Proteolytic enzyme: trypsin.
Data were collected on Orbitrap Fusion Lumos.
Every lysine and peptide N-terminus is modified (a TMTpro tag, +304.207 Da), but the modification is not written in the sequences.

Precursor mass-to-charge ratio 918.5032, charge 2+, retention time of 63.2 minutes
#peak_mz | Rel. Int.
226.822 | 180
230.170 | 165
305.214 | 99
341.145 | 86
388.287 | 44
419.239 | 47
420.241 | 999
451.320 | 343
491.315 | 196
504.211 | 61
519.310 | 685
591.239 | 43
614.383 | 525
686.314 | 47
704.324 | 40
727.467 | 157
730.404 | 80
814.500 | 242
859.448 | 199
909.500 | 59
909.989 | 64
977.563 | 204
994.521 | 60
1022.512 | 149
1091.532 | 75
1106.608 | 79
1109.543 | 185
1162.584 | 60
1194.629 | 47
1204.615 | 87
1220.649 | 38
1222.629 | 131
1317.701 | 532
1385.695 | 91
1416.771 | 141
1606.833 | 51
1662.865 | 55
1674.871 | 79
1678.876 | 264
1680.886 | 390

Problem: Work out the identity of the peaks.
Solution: y1 451.320 | y2 614.383 | y3 727.467 | y4 814.500 | y5 977.563 | y6 1106.608 | y7 1220.649 | y8 1317.701 | y9 1416.771 | b1 420.241 | b2 519.310 | b4 730.404 | b5 859.448 | b6 1022.512 | b7 1109.543 | b8 1222.629 | b9 1385.695 | b7-H2O 1091.532 | b8-H2O 1204.615 | a2 491.315 | a6 994.521 | a8 1194.629 | parent-H2O²⁺ 909.500 | parent-NH3²⁺ 909.989 | internal-PNE 341.145 | internal-PNEY 504.211 | internal-PNEYS 591.239 | internal-PNEYSI 704.324 | whole tag 305.214

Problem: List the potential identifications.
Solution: DVPNEYSIYK, probability 0.99